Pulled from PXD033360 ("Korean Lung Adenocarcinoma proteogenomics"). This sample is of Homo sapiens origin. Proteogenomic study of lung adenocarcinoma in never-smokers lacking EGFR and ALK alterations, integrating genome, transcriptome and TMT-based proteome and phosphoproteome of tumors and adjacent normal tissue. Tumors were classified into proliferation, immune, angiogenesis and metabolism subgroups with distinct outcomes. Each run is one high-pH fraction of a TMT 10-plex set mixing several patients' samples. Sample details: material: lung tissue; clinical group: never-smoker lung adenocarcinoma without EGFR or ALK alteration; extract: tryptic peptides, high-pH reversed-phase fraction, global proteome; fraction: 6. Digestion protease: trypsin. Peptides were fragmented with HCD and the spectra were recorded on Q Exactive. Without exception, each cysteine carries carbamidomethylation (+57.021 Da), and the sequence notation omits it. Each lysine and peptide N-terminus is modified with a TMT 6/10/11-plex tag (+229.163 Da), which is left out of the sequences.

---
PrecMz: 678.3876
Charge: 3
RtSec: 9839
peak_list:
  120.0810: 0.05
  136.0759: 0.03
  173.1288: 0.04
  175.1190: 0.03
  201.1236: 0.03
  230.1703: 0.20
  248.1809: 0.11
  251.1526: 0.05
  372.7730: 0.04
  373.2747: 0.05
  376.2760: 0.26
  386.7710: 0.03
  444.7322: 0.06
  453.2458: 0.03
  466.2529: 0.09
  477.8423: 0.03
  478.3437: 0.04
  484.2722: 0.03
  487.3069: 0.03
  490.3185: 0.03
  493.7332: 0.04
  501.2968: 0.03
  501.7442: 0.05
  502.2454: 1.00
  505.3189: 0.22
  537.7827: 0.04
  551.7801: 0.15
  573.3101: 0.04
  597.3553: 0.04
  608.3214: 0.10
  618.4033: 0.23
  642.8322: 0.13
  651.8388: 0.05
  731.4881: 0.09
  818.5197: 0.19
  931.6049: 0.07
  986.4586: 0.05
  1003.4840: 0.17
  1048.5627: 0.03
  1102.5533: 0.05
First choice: RDICNDVLSLLEK, 0.99
Mods: only the fixed ones; Elemental formula: C82[13C]8H155N21[15N]2O27S; Theoretical neutral mass: 2032.1393 Da; Matched intensity: 82%; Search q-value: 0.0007; Protein match: 14-3-3 protein zeta/delta (YWHAZ, P63104); Species: Homo sapiens; Cleavage: one end was not made by the enzyme
Ion assignments: internal LS-CO 173.1288, internal LS 201.1236, whole tag 230.1703, b2(2+) 251.1526, y1 376.2760, b5(2+) 444.7322, b2-NH3 484.2722, y2-H2O 487.3069, b6-NH3(2+) 493.7332, b2 501.2968, b6(2+) 502.2454, y2 505.3189, b7(2+) 551.7801, b3-NH3 597.3553, b8(2+) 608.3214, y3 618.4033, b9-H2O(2+) 642.8322, b9(2+) 651.8388, y4 731.4881, y5 818.5197, y6 931.6049, b6-NH3 986.4586, b6 1003.4840, b7 1102.5533